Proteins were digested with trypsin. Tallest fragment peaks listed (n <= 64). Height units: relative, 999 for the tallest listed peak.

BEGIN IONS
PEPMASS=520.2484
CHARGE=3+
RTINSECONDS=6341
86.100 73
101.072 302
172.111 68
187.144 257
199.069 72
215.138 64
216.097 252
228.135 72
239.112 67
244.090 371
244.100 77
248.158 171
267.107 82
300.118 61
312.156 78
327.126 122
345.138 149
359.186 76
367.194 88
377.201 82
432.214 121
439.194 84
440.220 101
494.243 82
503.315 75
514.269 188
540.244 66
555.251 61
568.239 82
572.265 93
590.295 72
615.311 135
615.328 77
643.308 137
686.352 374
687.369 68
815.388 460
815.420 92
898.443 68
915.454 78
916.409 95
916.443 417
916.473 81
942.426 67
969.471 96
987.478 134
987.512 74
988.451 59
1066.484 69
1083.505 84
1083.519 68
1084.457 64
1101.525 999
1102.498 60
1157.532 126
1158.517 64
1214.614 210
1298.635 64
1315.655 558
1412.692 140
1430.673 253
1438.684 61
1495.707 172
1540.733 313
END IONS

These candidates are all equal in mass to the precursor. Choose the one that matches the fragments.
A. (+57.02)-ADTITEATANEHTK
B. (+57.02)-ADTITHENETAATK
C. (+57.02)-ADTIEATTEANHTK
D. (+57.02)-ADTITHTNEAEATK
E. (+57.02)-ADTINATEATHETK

Final answer: E, (+57.02)-ADTINATEATHETK. Series b and y, matched ions: 8 for A, 8 for B, 7 for C, 8 for D and 17 for E.

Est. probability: 0.85
Alternative assignments: AD(+57.02)TINATEATHETK 0.05
Labelled peaks for the first candidate:
* 101.07 = a1
* 187.14 = TI-CO internal
* 215.14 = TI internal
* 216.10 = a2
* 228.14 = IN internal
* 244.09 = b2
* 248.16 = y2
* 327.13 = b3-H2O
* 345.14 = b3
* 359.19 = y3-H2O
* 377.20 = y3
* 439.19 = EATH internal
* 440.22 = b4-H2O
* 494.24 = y9++
* 514.27 = y4
* 555.25 = b5-NH3
* 572.27 = b5
* 615.31 = y5
* 643.31 = b6
* 686.35 = y6
* 815.39 = y7
* 898.44 = y8-H2O
* 916.44 = y8
* 969.47 = y9-H2O
* 987.48 = y9
* 1083.51 = y10-H2O
* 1101.53 = y10
* 1214.61 = y11
* 1298.64 = y12-NH3
* 1315.66 = y12
* 1412.69 = y13-H2O
* 1430.67 = y13